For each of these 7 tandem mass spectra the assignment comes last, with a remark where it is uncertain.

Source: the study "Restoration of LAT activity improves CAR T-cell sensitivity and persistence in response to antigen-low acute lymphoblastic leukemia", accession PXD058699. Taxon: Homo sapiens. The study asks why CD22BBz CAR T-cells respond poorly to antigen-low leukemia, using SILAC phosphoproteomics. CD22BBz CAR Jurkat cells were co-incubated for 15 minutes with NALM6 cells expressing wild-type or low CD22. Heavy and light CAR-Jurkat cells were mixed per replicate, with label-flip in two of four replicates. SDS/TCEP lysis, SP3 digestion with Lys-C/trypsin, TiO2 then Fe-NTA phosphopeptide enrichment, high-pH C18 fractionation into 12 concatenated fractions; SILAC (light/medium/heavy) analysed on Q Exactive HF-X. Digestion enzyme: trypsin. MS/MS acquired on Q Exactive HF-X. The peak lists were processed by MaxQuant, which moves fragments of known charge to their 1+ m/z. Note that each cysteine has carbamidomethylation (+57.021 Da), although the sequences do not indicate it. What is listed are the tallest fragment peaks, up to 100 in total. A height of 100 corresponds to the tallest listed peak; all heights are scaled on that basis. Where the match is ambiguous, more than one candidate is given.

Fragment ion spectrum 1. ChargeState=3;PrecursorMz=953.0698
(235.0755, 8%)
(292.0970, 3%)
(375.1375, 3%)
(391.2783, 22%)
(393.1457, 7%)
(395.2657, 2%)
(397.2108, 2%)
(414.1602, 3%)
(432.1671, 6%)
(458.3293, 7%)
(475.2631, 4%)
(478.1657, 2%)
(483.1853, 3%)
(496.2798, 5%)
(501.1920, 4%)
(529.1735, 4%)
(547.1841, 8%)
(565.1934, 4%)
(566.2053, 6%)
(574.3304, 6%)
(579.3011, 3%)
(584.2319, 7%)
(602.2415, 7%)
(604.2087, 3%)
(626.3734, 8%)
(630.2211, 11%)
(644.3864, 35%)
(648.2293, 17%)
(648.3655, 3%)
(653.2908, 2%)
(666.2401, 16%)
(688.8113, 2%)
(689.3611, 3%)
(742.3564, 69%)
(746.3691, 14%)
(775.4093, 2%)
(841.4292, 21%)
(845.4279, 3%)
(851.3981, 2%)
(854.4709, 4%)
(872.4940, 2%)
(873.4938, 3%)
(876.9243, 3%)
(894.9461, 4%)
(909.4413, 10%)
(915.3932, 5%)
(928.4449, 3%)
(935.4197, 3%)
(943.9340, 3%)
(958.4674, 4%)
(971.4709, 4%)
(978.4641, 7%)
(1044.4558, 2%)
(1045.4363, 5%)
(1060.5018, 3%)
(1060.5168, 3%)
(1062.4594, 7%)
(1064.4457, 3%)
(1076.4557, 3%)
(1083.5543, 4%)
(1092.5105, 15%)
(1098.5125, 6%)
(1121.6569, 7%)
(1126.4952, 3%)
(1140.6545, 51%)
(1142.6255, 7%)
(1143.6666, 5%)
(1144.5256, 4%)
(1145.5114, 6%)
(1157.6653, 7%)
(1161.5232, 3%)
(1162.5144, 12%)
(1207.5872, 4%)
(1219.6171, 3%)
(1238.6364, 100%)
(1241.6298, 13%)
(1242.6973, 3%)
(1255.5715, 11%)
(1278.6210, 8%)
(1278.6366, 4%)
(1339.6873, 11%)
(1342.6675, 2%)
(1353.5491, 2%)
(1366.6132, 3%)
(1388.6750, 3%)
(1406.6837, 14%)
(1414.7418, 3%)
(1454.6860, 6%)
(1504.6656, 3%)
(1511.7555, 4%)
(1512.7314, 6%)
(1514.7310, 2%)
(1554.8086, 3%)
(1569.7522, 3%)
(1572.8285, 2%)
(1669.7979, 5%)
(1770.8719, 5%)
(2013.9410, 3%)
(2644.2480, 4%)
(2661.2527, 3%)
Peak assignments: y5 at 475.2631; y6 at 574.3304; b5 at 579.3011; b11^2+ at 653.2908; b12^2+ at 688.8113; y7 at 689.3611; y8 at 746.3691; b7 at 775.4093; y9 at 909.4413; y10-H3PO4 at 978.4641; b10-H3PO4 at 1060.5168; y10 at 1076.4557; y11-H3PO4 at 1092.5105; b11-H3PO4 at 1207.5872; y12-H3PO4 at 1255.5715; b12-H3PO4 at 1278.6210; y12 at 1353.5491; b13-H3PO4 at 1406.6837; y14-H3PO4 at 1454.6860; b13 at 1504.6656; b14-H3PO4 at 1569.7522
Possible peptides:
1) N(deam)GLHRPVS(ph)TDFAQYNS(ph)YGDVSGGVR (confidence 0.90)
Modifications: deamidation on N1, phosphorylation on S8 and phosphorylation on S16
Precursor mass error: -1.0 ppm
Measured neutral mass: 2856.188 Da

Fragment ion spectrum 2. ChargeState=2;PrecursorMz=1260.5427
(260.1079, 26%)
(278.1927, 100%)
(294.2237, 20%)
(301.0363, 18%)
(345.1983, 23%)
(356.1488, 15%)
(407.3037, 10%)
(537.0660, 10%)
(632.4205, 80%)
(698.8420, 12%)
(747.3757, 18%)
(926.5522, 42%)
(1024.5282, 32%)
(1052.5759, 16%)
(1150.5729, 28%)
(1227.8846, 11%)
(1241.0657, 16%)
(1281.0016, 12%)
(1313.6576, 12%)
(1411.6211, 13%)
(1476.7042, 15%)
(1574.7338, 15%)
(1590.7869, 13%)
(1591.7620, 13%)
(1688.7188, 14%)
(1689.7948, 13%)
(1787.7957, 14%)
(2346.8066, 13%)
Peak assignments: b3 at 260.1079; y2 at 294.2237; y3 at 407.3037; y5 at 632.4205; y8-H3PO4 at 926.5522; y8 at 1024.5282; y10-H3PO4 at 1150.5729; y11-H3PO4 at 1313.6576; y11 at 1411.6211; y13-H3PO4 at 1574.7338; y15-H3PO4 at 1787.7957
Possible peptides:
1) MAGIFDVNTCYGS(ph)PQS(ph)PQLIR(+6) (confidence 0.90)
Modifications: phosphorylation on S13, phosphorylation on S16 and a heavy SILAC label on R21
Precursor mass error: -0.6 ppm
Measured neutral mass: 2519.071 Da

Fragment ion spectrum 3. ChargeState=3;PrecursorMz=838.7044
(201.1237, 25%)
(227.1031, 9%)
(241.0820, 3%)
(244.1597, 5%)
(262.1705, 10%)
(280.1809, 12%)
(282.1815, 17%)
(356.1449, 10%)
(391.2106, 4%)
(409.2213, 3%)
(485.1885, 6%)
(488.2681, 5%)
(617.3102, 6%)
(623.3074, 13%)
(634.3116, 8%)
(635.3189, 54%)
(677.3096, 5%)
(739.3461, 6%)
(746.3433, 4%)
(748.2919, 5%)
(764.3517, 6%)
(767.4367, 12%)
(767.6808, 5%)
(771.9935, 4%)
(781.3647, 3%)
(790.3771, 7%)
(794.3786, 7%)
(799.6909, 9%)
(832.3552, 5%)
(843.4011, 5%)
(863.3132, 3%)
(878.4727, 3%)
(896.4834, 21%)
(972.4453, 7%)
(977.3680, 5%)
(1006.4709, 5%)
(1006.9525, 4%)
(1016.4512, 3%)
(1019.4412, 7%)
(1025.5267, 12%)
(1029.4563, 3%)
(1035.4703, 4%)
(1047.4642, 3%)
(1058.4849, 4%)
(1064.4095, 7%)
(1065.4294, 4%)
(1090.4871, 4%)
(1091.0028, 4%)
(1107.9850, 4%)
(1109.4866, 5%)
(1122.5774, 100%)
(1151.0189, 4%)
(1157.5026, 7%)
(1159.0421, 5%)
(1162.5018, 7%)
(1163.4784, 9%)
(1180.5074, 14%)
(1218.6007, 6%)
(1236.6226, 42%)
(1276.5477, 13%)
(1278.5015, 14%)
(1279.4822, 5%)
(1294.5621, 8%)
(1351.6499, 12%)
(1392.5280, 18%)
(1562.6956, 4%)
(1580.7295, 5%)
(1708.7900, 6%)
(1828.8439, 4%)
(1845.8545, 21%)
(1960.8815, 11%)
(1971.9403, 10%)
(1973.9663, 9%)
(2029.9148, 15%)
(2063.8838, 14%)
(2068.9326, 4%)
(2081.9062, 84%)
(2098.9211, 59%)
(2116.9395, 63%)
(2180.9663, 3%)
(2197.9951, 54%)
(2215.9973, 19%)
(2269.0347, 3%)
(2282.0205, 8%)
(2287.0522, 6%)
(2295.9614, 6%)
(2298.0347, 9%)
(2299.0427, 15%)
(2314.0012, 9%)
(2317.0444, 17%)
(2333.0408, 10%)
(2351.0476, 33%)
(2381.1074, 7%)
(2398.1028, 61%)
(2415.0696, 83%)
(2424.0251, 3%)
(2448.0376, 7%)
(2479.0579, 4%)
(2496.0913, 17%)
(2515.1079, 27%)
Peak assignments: b2 at 201.1237; internal-PE at 227.1031; y2-H2O at 262.1705; y2 at 280.1809; b3-H2O at 282.1815; internal-PEE at 356.1449; y3-H2O at 391.2106; y3 at 409.2213; internal-PEEE at 485.1885; internal-PEEK(+4) at 488.2681; y5-H2O at 617.3102; y5 at 635.3189; y6 at 767.4367; y13-H2O^2+ at 781.3647; y13^2+ at 790.3771; y7-H2O at 878.4727; y7 at 896.4834; y16-NH3^2+ at 972.4453; y8 at 1025.5267; b9 at 1064.4095; y9 at 1122.5774; y19^2+ at 1157.5026; y20-H3PO4^2+ at 1159.0421; b10 at 1163.4784; b11-H3PO4 at 1180.5074; y10-H2O at 1218.6007; y10 at 1236.6226; b11 at 1278.5015; b12-H3PO4 at 1294.5621; y11 at 1351.6499; b12 at 1392.5280; y14 at 1708.7900; y15-NH3 at 1828.8439; y15 at 1845.8545; y16 at 1960.8815; y17-H3PO4 at 2029.9148; y18-H3PO4 at 2116.9395; y19-H3PO4 at 2215.9973; y19-H2O at 2295.9614; y19 at 2314.0012; y20-H3PO4 at 2317.0444; y20 at 2415.0696
Possible peptides:
1) VTVSS(ph)DHEEVDNPEEK(+4)PEEEK(+4) (confidence 0.55)
2) VTVS(ph)SDHEEVDNPEEK(+4)PEEEK(+4) (confidence 0.40)
Measured neutral mass: 2513.091 Da

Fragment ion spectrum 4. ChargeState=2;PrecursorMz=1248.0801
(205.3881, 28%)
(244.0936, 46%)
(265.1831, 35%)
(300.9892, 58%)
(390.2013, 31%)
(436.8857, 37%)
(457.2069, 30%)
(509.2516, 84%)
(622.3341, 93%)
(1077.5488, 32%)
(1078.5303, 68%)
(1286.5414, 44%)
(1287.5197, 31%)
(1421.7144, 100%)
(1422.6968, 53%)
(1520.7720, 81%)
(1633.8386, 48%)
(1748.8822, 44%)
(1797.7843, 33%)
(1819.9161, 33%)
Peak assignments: b2 at 244.0936; y2 at 265.1831; internal-NENV at 457.2069; y4 at 509.2516; y5 at 622.3341; y9 at 1078.5303; b12-H2O at 1286.5414; b12-NH3 at 1287.5197; y12 at 1421.7144; y13 at 1520.7720; y14 at 1633.8386; y15 at 1748.8822; y16 at 1819.9161
Possible peptides:
1) NEDETSADLVETINENVIEDNK(+4) (confidence 0.90)
Modifications: a SILAC label on K22
Precursor mass error: -1.6 ppm
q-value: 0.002
Measured neutral mass: 2494.146 Da

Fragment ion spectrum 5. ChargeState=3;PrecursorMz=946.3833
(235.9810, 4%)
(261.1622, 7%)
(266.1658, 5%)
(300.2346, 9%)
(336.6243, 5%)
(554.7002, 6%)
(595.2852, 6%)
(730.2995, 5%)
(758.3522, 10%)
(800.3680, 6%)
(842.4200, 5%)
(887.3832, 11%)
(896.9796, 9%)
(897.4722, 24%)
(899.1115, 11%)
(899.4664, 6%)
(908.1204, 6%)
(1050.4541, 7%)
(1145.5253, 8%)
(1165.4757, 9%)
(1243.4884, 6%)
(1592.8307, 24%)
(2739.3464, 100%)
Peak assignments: b2 at 261.1622; y5 at 595.2852; y6 at 758.3522; y7 at 887.3832; y8 at 1050.4541; y9 at 1165.4757
Possible peptides:
1) IFLDLDTDDDLNS(ph)DDYEYEDEAK(+4) (confidence 0.45)
2) IFLDLDT(ph)DDDLNSDDYEYEDEAK(+4) (confidence 0.45)
Measured neutral mass: 2836.128 Da

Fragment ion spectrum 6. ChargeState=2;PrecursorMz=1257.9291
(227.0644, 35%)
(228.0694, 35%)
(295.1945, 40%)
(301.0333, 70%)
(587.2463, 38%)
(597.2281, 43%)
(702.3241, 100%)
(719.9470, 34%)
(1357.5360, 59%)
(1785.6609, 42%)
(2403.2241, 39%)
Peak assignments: y3 at 295.1945; y11-H3PO4^2+ at 587.2463; y6 at 702.3241
Possible peptides:
1) ETWDTAEEDS(ph)GTDS(ph)EYDESGK(+4) (confidence 0.10)
2) ETWDTAEEDS(ph)GT(ph)DSEYDESGK(+4) (confidence 0.10)
3) ETWDTAEEDSGT(ph)DS(ph)EYDESGK(+4) (confidence 0.05)
4) ET(ph)WDTAEEDSGTDS(ph)EYDESGK(+4) (confidence 0.05)
5) something unlisted (confidence 0.70)
Measured neutral mass: 2513.844 Da

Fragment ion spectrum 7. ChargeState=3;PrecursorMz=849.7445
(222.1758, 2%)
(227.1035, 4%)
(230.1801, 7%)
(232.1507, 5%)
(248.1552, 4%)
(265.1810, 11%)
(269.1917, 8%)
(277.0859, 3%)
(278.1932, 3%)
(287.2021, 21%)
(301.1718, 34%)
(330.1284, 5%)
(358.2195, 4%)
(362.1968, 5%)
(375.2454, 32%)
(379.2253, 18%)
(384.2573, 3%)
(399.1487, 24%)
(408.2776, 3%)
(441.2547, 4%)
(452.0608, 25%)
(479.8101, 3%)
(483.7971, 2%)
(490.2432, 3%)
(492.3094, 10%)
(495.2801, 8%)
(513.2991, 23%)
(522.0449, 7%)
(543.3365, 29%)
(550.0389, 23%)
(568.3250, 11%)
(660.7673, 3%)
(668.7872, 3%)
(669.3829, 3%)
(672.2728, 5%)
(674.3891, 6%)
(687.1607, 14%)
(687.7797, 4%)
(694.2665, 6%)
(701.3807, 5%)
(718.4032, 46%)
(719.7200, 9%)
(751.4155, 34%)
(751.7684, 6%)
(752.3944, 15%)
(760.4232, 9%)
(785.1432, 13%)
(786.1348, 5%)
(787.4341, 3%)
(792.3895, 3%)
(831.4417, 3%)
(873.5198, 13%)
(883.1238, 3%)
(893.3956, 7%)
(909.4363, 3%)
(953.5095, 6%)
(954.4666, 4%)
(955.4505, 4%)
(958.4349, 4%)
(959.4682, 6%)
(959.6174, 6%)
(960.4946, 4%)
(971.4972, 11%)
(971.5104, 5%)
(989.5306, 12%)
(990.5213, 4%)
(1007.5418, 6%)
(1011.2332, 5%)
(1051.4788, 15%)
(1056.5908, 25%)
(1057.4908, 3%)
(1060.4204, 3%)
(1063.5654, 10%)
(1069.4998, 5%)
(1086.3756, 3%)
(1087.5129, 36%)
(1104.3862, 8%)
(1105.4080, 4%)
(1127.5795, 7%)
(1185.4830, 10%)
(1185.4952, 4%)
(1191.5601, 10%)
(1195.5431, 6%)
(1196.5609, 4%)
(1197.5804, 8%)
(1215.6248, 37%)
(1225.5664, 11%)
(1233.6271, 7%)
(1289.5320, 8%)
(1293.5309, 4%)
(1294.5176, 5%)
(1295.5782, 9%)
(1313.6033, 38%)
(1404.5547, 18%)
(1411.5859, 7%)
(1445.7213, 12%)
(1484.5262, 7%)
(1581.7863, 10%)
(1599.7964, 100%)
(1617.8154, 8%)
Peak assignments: no ion series assigned
Possible peptides: unknown
Measured neutral mass: 2546.212 Da